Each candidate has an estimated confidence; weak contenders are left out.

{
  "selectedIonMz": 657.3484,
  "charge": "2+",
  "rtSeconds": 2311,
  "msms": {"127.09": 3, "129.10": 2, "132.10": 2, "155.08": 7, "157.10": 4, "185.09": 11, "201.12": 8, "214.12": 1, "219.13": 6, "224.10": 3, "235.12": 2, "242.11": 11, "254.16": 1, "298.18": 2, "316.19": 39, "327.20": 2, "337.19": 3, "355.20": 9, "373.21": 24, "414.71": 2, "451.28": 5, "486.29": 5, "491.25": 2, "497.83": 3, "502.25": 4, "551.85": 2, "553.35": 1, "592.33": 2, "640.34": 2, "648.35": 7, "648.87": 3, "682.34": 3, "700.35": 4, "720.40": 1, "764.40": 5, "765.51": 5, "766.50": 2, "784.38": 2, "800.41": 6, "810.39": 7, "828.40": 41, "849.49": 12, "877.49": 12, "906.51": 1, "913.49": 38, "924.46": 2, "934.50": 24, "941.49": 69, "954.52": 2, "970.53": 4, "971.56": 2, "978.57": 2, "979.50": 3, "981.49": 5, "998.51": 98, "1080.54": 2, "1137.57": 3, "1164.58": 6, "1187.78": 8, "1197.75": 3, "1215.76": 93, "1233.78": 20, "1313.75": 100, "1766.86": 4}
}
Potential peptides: {"RPM(ox)TPTQIGPSL": "confident, 99%"}
Mods: oxidation on M3
Elemental formula: C56H96N16O18S
Monoisotopic mass: 1312.6809 Da
Precursor error: +1.0 ppm
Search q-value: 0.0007
From protein: T-cell leukemia/lymphoma protein 1A (TCL1A, P56279)
Organism: Homo sapiens
Residues the ladder does not order: R1-P2, P5-T6
Annotated peaks:
- 998.51: b9
- 941.49: b8
- 828.40: b7
- 316.19: y3
- 913.49: y9
- 934.50: b9-CH4SO
- 373.21: y4
- 877.49: b8-CH4SO
- 185.09: int(PS)
- 242.11: int(GPS)
- 355.20: y4-H2O
- 201.12: y2-H2O
- 810.39: b7-H2O
- 155.08: int(GP)
- 1164.58: b11-H2O
- 219.13: y2
- 800.41: a7
- 486.29: y5
- 764.40: b7-CH4SO
- 502.25: b4
- 700.35: b6
- 157.10: int(PS-CO)
- 127.09: int(GP-CO)
- 224.10: int(GPS-H2O)
- 682.34: b6-H2O
- 298.18: y3-H2O
- 414.71: b7++
- 132.10: y1
- 924.46: b8-NH3
- 254.16: b2

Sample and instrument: Organism of origin: Homo sapiens. Sample details: strain: C1R.B*07:02; material: B-lymphoblastoid cells; genotype: transfected with HLA-B*07:02; treatment: uninfected; extract: HLA class I peptides immunopurified with W6/32 antibody; fraction: pool 7. These peptides were analyzed without prior protease digestion. The instrument in this experiment was Q Exactive.